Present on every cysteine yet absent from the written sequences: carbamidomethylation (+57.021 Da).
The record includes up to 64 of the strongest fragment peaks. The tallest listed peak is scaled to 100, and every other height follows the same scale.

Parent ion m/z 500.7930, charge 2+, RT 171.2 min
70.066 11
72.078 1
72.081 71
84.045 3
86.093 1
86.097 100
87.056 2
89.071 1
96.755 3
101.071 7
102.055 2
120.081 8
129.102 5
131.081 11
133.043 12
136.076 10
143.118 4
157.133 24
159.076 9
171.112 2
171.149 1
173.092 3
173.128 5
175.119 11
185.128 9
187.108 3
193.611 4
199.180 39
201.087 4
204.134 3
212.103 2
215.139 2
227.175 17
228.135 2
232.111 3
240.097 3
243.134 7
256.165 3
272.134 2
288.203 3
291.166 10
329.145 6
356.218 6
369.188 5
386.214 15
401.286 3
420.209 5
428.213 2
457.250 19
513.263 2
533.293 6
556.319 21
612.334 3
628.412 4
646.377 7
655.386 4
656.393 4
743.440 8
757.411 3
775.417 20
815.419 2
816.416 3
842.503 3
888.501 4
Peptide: SAVDNLLIR
Estimated confidence: secure, 99%
Monoisotopic mass: 999.5713 Da
Share of listed intensity explained: 40%
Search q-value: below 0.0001
Source protein: Vinculin (TRIADDRAFT_52110, B3RLT1)
Position in protein: 165-173
Measured neutral mass: 999.571 Da
What each peak is: 72.081 = imm(V); 86.097 = imm(L/I); 87.056 = imm(N); 131.081 = a2; 159.076 = b2; 175.119 = y1; 288.203 = y2; 329.145 = internal VDN; 401.286 = y3; 628.412 = y5; 743.440 = y6; 842.503 = y7
Looks chimeric with: AIAEQVACVVAPNR/3 at m/z 499.93, with 185.128 = b2; 256.165 = b3; 386.214 = y3; 457.250 = y4; 513.263 = b5; 556.319 = y5; 612.334 = b6; 655.386 = y6; 815.419 = y7

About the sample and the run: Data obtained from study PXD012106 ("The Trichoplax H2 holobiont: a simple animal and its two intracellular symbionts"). Species sampled: Trichoplax sp. H2. Sample conditions: material: whole animals. Digested with trypsin. Instrument used: Q Exactive. Fragmentation used: HCD.